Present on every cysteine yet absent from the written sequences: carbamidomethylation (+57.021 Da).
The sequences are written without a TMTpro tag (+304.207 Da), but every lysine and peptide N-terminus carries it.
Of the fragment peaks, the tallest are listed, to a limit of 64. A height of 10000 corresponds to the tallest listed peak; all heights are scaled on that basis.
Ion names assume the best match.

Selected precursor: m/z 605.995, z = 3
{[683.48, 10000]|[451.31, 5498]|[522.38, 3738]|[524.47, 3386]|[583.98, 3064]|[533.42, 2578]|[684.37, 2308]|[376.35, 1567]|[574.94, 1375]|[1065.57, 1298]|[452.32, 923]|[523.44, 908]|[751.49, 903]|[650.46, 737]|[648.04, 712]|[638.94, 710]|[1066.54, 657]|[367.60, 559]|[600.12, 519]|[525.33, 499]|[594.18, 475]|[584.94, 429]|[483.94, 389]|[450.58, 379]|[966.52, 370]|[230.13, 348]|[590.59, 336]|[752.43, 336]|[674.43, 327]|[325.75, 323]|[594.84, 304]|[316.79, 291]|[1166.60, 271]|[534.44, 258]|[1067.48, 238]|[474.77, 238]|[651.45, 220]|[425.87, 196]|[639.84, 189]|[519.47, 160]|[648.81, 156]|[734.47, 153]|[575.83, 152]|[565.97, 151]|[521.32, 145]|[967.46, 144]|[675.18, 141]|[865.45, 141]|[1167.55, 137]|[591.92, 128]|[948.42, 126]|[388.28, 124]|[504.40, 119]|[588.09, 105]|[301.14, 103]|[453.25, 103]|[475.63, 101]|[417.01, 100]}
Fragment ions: y3++ (325.75), y4++ (376.35), y1 (451.31), y1 13C (452.32), b6-H2O++ (474.77), b6++ (483.94), y2 (522.38), y2 13C (523.44), b7-H2O++ (524.47), b7++ (533.42), b8-H2O++ (574.94), b8++ (583.98), precursor-H2O+++ (600.12), b9-H2O++ (638.94), b9++ (648.04), y3 (650.46), y3 13C (651.45), b10-H2O++ (674.43), b10++ (683.48), y4 (751.49), y4 13C (752.43), b5 (865.45), b6 (966.52), b6 13C (967.46), b7 (1065.57), b8 (1166.60), b8 13C (1167.55)
Assignment: GLDCDTVTQAK
Confidence in the match: almost certain
Mods: only the fixed ones
Theoretical neutral mass: 1814.9693 Da
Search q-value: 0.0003
Species: Homo sapiens
Order taken from the database: G1-D5

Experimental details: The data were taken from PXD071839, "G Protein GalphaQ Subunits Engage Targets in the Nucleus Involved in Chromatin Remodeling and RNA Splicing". organism=Homo sapiens. Peptides were generated by digestion with trypsin. Spectra were acquired by CID fragmentation; the instrument was Orbitrap Fusion. Fragment m/z values are accurate only to about 0.5.